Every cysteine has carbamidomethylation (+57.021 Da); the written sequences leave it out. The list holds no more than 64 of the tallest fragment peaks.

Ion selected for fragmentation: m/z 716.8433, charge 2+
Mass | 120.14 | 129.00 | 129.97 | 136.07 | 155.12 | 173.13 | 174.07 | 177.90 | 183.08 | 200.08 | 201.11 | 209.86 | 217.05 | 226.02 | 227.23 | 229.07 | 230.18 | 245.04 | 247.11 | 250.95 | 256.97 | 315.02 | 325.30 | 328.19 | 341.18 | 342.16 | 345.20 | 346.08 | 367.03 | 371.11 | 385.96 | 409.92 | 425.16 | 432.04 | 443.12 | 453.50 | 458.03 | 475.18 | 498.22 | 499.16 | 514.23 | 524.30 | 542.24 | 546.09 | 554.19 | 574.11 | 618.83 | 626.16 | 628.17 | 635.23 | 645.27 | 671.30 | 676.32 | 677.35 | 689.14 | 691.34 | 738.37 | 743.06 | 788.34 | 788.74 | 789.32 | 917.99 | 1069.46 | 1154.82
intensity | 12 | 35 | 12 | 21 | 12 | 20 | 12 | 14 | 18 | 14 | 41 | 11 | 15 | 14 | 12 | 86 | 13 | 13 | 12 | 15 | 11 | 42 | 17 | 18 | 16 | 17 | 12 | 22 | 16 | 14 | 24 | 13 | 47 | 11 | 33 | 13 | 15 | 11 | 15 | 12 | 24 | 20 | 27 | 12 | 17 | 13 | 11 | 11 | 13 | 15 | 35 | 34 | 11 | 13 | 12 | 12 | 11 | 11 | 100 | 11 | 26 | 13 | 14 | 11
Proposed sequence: AENACVPPFTVEV (very strong)
Modifications: only the fixed ones | Formula: C63H97N15O21S | Theoretical neutral mass: 1431.6704 Da | Precursor mass error: +1.1 ppm | Bonds covered: 8 of 12 | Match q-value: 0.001 | Observed mass: 1431.672 Da | Peptide ends: one end was not made by the enzyme | Residues whose order the peaks leave open: A1-E2, P8-T10, E12-V13
Matched peaks: [(788.34, "y7"), (229.07, "y2-H2O"), (315.02, "b3"), (201.11, "b2"), (645.27, "b6"), (385.96, "b4"), (346.08, "y3"), (173.13, "a2"), (328.19, "y3-H2O"), (183.08, "b2-H2O"), (1069.46, "b10-H2O"), (628.17, "b6-NH3"), (546.09, "b5"), (247.11, "y2"), (691.34, "y6"), (120.14, "imm(F)")]

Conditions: Proteolysis: trypsin. The data were collected using HCD fragmentation. Low-resolution MS/MS; allow 0.5 m/z on fragment masses.